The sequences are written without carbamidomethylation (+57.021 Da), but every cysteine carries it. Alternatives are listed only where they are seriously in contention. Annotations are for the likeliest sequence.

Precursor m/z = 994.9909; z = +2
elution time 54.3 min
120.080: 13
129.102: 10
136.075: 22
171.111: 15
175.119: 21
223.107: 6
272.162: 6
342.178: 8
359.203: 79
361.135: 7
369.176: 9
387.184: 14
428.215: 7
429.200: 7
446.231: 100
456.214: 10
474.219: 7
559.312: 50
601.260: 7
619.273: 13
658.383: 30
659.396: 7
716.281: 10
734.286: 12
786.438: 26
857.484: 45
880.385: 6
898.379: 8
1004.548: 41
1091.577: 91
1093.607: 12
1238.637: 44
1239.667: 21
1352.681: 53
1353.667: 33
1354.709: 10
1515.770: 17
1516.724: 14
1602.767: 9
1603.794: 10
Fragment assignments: y1 at 175.119 | y3 at 359.203 | y4 at 446.231 | y5 at 559.312 | y6 at 658.383 | y7 at 786.438 | y8 at 857.484 | y9 at 1004.548 | y10 at 1091.577 | y11 at 1238.637 | y12 at 1352.681 | y13 at 1515.770 | y14 at 1602.767 | b2 at 171.111 | b3 at 272.162 | b4 at 387.184 | b5 at 474.219 | b8 at 898.379 | y3-NH3 at 342.178 | y4-H2O at 428.215 | y4-NH3 at 429.200 | b4-H2O at 369.176 | b5-H2O at 456.214 | b6-H2O at 619.273 | b7-NH3 at 734.286 | b8-H2O at 880.385 | GTDS internal at 361.135 | imm. F at 120.080 | imm. Y at 136.075
Top hit: LGTDSYNFSFAQVLSPSR
Confidence: 0.99
Elemental formula: C89H133N23O29 | Error: +1.7 ppm | Intensity explained: 85% | Backbone bonds with an ion: 15 of 17 | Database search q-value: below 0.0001

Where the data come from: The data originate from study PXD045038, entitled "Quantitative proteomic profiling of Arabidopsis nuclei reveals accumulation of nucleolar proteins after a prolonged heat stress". The sample was taken from Arabidopsis thaliana. Conditions of this sample: strain: Col-0; material: seedling nuclei; time: 15-day-old seedlings; medium: MS medium with 1% sucrose; extract: nuclear protein extract. Proteolysis was carried out with trypsin. Measured on Q Exactive Plus.